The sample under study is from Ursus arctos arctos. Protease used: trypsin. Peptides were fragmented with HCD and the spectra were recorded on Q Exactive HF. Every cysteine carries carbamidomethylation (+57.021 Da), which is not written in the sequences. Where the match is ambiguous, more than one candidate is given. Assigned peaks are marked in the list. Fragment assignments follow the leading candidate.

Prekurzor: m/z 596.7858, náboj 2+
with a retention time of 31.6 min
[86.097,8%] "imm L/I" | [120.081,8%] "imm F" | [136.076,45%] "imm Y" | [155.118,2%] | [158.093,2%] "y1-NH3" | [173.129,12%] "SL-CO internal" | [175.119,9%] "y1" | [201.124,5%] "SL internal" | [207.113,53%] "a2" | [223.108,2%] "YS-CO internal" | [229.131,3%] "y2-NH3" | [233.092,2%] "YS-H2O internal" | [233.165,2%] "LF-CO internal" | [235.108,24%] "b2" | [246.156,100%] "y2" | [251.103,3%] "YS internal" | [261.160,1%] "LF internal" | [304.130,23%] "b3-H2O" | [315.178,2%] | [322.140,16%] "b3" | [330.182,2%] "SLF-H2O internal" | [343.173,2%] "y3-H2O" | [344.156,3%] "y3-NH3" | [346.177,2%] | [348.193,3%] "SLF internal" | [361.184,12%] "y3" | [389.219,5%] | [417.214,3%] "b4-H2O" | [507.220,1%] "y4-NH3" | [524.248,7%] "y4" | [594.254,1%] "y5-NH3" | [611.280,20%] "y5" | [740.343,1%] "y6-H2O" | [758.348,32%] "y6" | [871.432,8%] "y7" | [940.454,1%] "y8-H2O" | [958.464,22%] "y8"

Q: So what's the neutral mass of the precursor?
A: With 1.00728 as the proton mass, (m/z − 1.00728) × 2 = 1191.557 Da.

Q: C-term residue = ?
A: Arginine, written R.

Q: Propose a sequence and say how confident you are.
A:
#1 AYSLFSYN[Deamidated]AR 0.99

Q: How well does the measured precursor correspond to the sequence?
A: The computed m/z is 596.7853; the error is therefore +0.8 ppm.